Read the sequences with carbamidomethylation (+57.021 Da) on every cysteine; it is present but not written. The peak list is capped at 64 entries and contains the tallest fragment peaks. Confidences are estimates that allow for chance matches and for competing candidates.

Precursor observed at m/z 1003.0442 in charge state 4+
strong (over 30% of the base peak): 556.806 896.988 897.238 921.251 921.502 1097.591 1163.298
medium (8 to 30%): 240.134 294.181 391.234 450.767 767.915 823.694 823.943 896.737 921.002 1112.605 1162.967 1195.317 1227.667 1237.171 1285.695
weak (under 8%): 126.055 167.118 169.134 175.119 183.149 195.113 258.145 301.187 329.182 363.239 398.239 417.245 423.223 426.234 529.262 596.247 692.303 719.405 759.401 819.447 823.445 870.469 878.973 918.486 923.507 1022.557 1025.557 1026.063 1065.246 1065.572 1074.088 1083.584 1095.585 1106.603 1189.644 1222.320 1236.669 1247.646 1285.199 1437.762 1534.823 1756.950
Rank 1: LSGAPPPVPPASVRPCLTPAPTPTIPPIDPDVLRDLER - 90%
Mods: only the fixed ones
Elemental formula: C180H294N48O53S
Monoisotopic mass: 4008.1507 Da
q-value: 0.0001
Protein: BLOC-1-related complex subunit 6 (Borcs6, Q9D6W8)
Taxon: Mus musculus
Precursor neutral mass: 4008.148 Da
Matched peaks: 167.12 PP-CO internal, 175.12 y1, 195.11 PP internal, 240.13 b3-H2O, 258.15 b3, 294.18 PPV internal, 301.19 a4, 329.18 b4, 391.23 PPPV internal, 398.24 a5, 417.25 y3, 423.22 PPID internal, 426.23 b5, 450.77 y7++, 556.81 y9++, 719.41 b8, 759.40 y13-NH3++, 767.92 y13++, 923.51 y16++, 1022.56 y18++, 1065.25 y29+++, 1065.57 y29+++ isotope, 1095.59 y9-NH3, 1097.59 y30+++, 1106.60 y20++, 1112.61 y9, 1162.97 y32+++, 1163.30 y32+++ isotope, 1195.32 y33+++, 1227.67 y34+++, 1437.76 y12, 1534.82 y13

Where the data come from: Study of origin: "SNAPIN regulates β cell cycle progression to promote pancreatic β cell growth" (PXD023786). This sample is of Mus musculus origin. Peptides were generated by digestion with trypsin. The instrument was Orbitrap Fusion Lumos, and the fragmentation method was HCD.